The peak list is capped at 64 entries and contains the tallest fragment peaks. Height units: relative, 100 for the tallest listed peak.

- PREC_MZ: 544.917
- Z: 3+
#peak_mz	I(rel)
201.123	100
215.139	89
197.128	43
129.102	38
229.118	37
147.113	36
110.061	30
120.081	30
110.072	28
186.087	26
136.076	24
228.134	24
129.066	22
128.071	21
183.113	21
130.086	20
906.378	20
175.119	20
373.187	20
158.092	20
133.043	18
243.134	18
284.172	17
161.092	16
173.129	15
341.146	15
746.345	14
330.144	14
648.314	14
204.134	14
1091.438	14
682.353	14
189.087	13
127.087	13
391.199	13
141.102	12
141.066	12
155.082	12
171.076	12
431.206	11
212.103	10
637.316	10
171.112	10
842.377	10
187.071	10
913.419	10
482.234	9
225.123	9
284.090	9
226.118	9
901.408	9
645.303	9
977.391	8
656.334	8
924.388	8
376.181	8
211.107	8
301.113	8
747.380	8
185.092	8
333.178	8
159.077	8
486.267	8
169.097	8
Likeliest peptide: EILNADAC[+57.0215]TVDM[+15.9949]HK
Assignment confidence: 99%
Lower-ranked matches: none in contention
Modified residues: carbamidomethylation on C8 and oxidation on M12
Molecular formula: C66H109N19O25S2
Calculated mass: 1631.7283 Da
Bonds covered: 7 of 13
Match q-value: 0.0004
Measured neutral mass: 1631.729 Da
Stretches of unproven order: E1-I2, L3-A7, V10-D11
Fragment assignments: imm(H) at 110.072 | y1-H2O+ at 129.102 | y1-NH3+ at 130.086 | imm(C(cam)) at 133.043 | y1+ at 147.113 | a2+ at 215.139 | b2-H2O+ at 225.123 | b2+ at 243.134 | y2+ at 284.172 | internal-NAD at 301.113 | y3+ at 431.206 | y4-CH4SO+ at 482.234 | y5+ at 645.303 | y6-CH4SO+ at 682.353 | y6+ at 746.345 | y7-CH4SO+ at 842.377 | y7+ at 906.378 | y8-CH4SO+ at 913.419

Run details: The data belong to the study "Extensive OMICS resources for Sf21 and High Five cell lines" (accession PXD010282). Species listed for the study: Spodoptera frugiperda and Trichoplusia ni. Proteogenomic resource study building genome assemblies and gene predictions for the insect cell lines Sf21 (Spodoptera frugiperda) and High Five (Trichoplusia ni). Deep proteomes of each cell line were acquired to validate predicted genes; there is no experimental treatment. Sample details: strain: Sf21; material: cells; extract: tryptic peptides, high pH reversed-phase prefractionated; method: MaxQuant Andromeda peak list, HCD FTMS. Proteins were cut into peptides with trypsin. Fragment peaks have been charge-reduced to 1+ wherever their charge could be determined.